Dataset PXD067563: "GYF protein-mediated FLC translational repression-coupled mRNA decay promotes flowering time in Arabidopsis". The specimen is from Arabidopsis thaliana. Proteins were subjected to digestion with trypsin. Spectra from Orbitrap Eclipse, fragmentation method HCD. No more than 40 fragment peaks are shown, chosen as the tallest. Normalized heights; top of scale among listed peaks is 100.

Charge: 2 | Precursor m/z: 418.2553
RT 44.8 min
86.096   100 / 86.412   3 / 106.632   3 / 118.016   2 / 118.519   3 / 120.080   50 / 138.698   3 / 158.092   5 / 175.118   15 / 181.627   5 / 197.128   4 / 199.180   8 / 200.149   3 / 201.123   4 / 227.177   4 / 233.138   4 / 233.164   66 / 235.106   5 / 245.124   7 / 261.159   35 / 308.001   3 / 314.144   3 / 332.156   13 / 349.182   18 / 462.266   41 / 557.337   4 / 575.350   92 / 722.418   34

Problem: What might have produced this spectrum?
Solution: IFLISSR, high

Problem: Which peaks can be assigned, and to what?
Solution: 175.118 -> y1; 349.182 -> y3; 462.266 -> y4; 575.350 -> y5; 722.418 -> y6; 261.159 -> b2; 158.092 -> y1-NH3; 245.124 -> y2-NH3; 332.156 -> y3-NH3; 557.337 -> y5-H2O; 233.164 -> a2; 199.180 -> internal-LI-CO; 201.123 -> internal-IS; 227.177 -> internal-LI; 86.096 -> Imm-L/I; 120.080 -> Imm-F

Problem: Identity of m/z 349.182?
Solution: m/z 349.182 is labelled y3, which refers to the last 3 residues (SSR), charge 1+.

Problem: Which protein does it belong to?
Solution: Cellulose synthase (AT9943_LOCUS21233, A0A7G2FHE6), residues 182 to 188; number of other genes with the same peptide: 4.

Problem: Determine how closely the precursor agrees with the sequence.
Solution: The error is -0.3 ppm relative to the theoretical m/z of 418.2554.

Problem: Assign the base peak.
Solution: The peak at m/z 86.096 belongs to Imm-L/I, i.e. the immonium ion of leucine or isoleucine.